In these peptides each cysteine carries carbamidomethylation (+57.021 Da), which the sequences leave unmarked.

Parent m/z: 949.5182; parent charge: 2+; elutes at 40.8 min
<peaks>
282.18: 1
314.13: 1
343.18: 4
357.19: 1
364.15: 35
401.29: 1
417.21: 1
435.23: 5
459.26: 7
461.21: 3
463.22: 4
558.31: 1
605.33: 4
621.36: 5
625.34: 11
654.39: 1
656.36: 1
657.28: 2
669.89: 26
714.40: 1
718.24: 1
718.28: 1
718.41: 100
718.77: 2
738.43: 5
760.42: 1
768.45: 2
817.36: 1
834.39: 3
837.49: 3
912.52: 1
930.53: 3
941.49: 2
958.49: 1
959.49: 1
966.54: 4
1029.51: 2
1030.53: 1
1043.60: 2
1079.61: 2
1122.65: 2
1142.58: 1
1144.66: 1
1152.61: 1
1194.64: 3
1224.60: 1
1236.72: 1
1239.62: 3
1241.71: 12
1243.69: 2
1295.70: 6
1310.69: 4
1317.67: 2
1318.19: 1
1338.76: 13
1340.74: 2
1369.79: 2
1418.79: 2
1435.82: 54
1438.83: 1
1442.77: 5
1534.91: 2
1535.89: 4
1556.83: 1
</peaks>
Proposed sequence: TDFVPPPTLAVTEELLR 0.99
Mods: none
Molecular formula: C87H140N20O27
Bond coverage: 9 of 16
Order taken from the database: T1-F3, A10-V11, T12-E14, L15-R17
Annotated peaks: 364.15: b3, 401.29: y3, 435.23: a4, 463.22: b4, 621.36: y11²⁺, 669.89: y12²⁺, 718.41: y13²⁺, 760.42: y6, 912.52: y8-H2O, 930.53: y8, 1043.60: y9, 1144.66: y10, 1241.71: y11, 1338.76: y12, 1418.79: y13-NH3, 1435.82: y13

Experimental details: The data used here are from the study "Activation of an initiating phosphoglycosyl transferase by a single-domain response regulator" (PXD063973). The origin of the sample is Myxococcus xanthus DK 1622. Experimental condition: strain: DK1622 background; material: cells. The digestion used trypsin. Acquisition: HCD on Orbitrap Exploris 480.